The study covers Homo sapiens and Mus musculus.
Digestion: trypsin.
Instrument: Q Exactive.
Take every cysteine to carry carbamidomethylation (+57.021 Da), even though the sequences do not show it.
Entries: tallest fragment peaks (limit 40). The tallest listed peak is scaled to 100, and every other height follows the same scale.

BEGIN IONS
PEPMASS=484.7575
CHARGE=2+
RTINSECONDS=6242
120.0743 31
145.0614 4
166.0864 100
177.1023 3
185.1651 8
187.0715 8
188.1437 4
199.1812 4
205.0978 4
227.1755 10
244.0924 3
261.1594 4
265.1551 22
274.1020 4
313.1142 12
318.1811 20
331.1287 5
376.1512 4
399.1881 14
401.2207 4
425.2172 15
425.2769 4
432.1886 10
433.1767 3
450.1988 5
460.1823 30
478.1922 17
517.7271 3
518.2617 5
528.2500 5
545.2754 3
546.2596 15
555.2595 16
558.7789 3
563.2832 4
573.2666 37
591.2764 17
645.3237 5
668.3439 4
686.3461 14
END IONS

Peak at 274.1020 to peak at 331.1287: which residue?
A difference of 57.0267 is observed; it matches glycine (G), residue mass 57.0215.

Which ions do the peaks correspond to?
166.0864 (y1 +F), 265.1551 (y2 +V), 145.0614 (b2 +SG), 274.1020 (b3 +E), 331.1287 (b4 +G), 478.1922 (b5 +F), 591.2764 (b6 +L), 313.1142 (b4-18), 460.1823 (b5-18), 573.2666 (b6-18), 686.3461 (b7-18), 450.1988 (a5), 563.2832 (a6), 177.1023 (int GF-28), 187.0715 (int GE), 199.1812 (int LL-28), 205.0978 (int GF), 227.1755 (int LL), 244.0924 (int GEG), 261.1594 (int FL), 318.1811 (int GFL)

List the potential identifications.
SGEGFLLVF, 0.99

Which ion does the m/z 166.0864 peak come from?
Identity of m/z 166.0864: y1 - the last residue (F), charge 1+.